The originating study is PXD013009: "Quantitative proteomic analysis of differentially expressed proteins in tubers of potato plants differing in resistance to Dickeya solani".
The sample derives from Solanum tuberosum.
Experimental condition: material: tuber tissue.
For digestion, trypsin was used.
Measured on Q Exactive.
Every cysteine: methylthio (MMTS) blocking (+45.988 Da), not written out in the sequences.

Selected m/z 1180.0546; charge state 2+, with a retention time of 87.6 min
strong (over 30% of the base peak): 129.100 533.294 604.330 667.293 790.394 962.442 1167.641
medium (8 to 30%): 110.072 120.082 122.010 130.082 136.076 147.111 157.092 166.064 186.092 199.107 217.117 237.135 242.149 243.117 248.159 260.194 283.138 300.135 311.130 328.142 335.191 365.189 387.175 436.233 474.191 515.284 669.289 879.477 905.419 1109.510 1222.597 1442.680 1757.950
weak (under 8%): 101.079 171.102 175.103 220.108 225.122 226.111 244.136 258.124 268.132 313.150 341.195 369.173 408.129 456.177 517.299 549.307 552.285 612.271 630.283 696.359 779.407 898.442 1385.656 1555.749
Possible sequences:
- GVSSGGGQSSLGYLFGDGEAPTSTK	very strong
Mods: none; Molecular formula: C100H155N27O39; Calculated mass: 2358.0975 Da; Intensity explained: 49%; Source protein: SP1L (KY290_003757, A0ABQ7WTV0); Protein positions: 4-28; Organism: Solanum tuberosum
Peak labels:
147.11,y1
248.16,y2
335.19,y3
533.29,y5
604.33,y6
790.39,y8
905.42,y9
962.44,y10
1109.51,y11
1222.60,y12
1385.66,y13
1442.68,y14
1555.75,y15
630.28,b8
515.28,y5-H2O
313.15,b4-H2O
612.27,b8-H2O
129.10,a2
199.11,PT internal
120.08,imm. F
136.08,imm. Y